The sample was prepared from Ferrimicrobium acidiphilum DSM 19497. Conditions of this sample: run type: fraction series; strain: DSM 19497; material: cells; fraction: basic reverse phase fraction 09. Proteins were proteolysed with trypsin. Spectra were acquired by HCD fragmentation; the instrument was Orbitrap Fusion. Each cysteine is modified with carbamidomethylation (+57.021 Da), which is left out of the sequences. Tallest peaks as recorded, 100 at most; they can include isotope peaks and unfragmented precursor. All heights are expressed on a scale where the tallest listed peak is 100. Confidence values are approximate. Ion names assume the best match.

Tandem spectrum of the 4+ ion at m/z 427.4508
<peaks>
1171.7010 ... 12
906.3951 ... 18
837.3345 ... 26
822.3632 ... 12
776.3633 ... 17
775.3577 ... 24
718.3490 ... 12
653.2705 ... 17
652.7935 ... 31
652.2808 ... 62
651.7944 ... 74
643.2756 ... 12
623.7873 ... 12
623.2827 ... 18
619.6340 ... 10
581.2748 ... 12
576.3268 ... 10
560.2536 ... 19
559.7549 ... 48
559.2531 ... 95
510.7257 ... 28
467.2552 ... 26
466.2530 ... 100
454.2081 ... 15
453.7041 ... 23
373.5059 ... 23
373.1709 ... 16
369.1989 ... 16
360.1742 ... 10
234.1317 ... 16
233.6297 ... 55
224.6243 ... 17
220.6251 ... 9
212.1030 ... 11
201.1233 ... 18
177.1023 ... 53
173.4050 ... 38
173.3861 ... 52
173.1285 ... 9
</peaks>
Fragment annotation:
| m/z | ion |
|---|---|
| 369.1989 | y3 |
| 466.2530 | y4 |
| 233.6297 | y4^2+ |
| 581.2748 | y5 |
| 775.3577 | y7 |
| 906.3951 | y8 |
| 453.7041 | y8^2+ |
| 510.7257 | y9^2+ |
| 559.2531 | y10^2+ |
| 373.1709 | y10^3+ |
| 623.2827 | y12^2+ |
| 651.7944 | y13^2+ |
| 201.1233 | b2 |
| 643.2756 | y13-NH3^2+ |
| 173.1285 | a2 |
| 212.1030 | int PN |
| 234.1317 | y4^2+ isotope |
| 454.2081 | y8^2+ isotope |
| 467.2552 | y4 isotope |
| 559.7549 | y10^2+ isotope |
| 560.2536 | y10^2+ 2nd isotope |
| 623.7873 | y12^2+ isotope |
| 776.3633 | y7 isotope |
Sequence: LSGFGGAPNMGHDPHGR
ID confidence: 99%
Theoretical neutral mass: 1705.7743 Da | Explained intensity: 63% | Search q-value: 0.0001 | Organism: Ferrimicrobium acidiphilum | Residues the ladder does not order: L1-S2, G3-F4, G6-A7, G11-H12, H15-R17